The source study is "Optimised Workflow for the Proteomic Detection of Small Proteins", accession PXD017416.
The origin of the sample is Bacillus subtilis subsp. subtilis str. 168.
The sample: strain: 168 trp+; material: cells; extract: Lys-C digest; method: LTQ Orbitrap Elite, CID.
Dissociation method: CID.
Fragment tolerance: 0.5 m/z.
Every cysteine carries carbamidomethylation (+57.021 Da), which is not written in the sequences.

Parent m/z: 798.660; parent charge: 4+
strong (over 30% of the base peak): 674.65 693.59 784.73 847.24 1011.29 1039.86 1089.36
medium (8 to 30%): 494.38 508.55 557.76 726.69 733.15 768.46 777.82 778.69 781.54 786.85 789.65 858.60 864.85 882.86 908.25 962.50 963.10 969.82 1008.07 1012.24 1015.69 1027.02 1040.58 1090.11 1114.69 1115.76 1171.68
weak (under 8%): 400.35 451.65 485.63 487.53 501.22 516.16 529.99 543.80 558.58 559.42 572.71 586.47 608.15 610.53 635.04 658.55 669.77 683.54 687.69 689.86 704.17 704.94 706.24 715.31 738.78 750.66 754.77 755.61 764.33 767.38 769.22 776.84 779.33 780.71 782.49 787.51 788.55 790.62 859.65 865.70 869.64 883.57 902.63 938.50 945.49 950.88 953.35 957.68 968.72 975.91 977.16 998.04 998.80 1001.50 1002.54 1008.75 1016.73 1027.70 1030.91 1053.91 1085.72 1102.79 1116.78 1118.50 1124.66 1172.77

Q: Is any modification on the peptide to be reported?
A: None to report.

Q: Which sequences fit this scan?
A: IGDGQQRFIVGPCAVESYEQVAEVAAAAKK - secure

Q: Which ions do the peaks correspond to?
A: 508.55 = b9++; 557.76 = b10++; 658.55 = y7+; 674.65 = y19+++; 693.59 = y20+++; 726.69 = y21+++; 733.15 = y14++; 787.51 = y8+; 847.24 = y16++; 858.60 = y9+; 859.65 = y9+ iso1; 864.85 = b16++; 882.86 = y17++; 902.63 = b8+; 908.25 = b17++ or y25+++; 957.68 = y10+; 962.50 = y18++; 969.82 = y27+++; 1008.07 = y28+++; 1011.29 = y19++; 1015.69 = b9+; 1016.73 = b9+ iso1; 1027.02 = y29+++; 1039.86 = y20++; 1085.72 = y11+; 1089.36 = y21++; 1114.69 = b10+; 1115.76 = b10+ iso1; 1171.68 = b11+; 1172.77 = b11+ iso1